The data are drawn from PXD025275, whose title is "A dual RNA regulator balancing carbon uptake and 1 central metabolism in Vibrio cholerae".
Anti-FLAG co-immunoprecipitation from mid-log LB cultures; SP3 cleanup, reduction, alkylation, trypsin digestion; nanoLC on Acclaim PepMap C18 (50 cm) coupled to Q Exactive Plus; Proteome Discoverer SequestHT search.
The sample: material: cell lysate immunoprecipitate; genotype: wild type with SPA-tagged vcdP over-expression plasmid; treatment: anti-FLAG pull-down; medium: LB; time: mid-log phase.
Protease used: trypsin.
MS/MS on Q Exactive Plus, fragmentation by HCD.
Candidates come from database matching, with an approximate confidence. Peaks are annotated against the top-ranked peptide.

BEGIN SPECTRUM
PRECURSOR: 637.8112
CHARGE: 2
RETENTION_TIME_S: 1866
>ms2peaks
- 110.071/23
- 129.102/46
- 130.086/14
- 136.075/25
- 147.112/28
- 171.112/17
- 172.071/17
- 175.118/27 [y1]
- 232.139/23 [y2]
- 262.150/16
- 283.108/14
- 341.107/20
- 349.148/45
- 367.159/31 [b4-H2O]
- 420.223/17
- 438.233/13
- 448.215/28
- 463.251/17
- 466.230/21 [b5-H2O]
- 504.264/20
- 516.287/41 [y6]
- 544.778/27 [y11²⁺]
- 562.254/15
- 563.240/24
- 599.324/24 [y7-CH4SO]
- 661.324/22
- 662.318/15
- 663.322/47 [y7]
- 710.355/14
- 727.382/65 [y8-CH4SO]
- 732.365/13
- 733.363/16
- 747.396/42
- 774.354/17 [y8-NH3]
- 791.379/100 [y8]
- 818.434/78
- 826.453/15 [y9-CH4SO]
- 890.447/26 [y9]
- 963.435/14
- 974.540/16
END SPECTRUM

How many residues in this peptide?
The peptide is 13 residues long.

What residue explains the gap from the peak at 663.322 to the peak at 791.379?
Peak-to-peak difference 128.057; matches glutamine (Q), residue mass 128.059.

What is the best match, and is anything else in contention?
EGPTVQM[+15.9949]GGAVGR, 99%

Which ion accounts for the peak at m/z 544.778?
m/z 544.778 is labelled y11²⁺, which refers to the last 11 residues (PTVQMGGAVGR), charge 2+.

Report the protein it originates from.
H(+)/Cl(-) exchange transporter ClcA (clcA, Q9KM62), residues 146 to 158.